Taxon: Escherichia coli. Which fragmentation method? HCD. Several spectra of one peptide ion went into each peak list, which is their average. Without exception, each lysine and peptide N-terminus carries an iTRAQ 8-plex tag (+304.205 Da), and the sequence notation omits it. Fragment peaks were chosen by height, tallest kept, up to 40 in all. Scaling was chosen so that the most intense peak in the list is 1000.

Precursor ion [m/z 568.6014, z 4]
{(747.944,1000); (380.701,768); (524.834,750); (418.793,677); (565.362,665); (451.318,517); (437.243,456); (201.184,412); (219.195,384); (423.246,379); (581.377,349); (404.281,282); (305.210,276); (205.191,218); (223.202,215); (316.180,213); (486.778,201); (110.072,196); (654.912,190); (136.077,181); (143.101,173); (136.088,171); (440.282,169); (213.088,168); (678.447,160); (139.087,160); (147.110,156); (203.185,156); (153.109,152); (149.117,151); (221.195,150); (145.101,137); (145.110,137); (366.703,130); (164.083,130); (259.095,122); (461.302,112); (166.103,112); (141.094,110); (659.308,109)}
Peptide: VKPDLFADVINK
Estimated confidence: secure
Modified residues: only the fixed ones; Calculated monoisotopic mass: 2270.3766 Da; Protein match: Cytochrome bo(3) ubiquinol oxidase subunit 2 (cyoA, P0ABJ1); Location: 269-280; Species: Escherichia coli; Residues whose order the peaks leave open: P3-D4, A7-D8
Annotated peaks: 213.088 = int. PD; 305.210 = cleaved tag; 404.281 = b1; 418.793 = b2^2+; 451.318 = y1; 524.834 = b4^2+; 565.362 = y2; 581.377 = b5^2+; 654.912 = b6^2+; 659.308 = int. PDLFAD; 678.447 = y3; 747.944 = b8^2+